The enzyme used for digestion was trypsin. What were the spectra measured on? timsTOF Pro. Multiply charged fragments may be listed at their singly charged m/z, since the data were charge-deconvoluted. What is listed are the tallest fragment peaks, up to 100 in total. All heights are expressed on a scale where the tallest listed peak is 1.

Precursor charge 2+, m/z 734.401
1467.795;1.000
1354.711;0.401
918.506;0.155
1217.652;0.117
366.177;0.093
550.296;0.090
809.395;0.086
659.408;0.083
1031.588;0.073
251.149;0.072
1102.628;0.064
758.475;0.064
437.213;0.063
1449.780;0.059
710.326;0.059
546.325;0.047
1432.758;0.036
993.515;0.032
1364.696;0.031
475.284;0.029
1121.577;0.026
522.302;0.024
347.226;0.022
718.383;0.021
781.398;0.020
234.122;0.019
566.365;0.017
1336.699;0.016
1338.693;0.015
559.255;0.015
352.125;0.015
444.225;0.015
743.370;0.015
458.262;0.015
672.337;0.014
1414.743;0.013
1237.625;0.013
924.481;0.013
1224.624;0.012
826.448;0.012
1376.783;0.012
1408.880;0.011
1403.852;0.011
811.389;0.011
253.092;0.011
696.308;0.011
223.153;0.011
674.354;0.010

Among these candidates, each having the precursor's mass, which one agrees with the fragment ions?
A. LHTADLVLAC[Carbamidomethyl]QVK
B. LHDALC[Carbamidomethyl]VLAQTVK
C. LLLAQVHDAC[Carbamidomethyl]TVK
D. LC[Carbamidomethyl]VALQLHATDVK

Candidate B.

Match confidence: very high
Interpreted peaks: y3+ = 347.226 | y4+ = 475.284 | y5+ = 546.325 | y6+ = 659.408 | y7+ = 758.475 | y8+ = 918.506 | y9+ = 1031.588 | y10+ = 1102.628 | y11+ = 1217.652 | y12+ = 1354.711 | b2+ = 251.149 | b3+ = 366.177 | b4+ = 437.213 | b5+ = 550.296 | b6+ = 710.326 | b7+ = 809.395 | b9+ = 993.515 | b10+ = 1121.577 | y4-NH3+ = 458.262 | y12-H2O+ = 1336.699 | a2+ = 223.153 | a5+ = 522.302 | a7+ = 781.398 | precursor+ = 1467.795 | int. HD = 253.092 | int. ALC[Carbamidomethyl]V = 444.225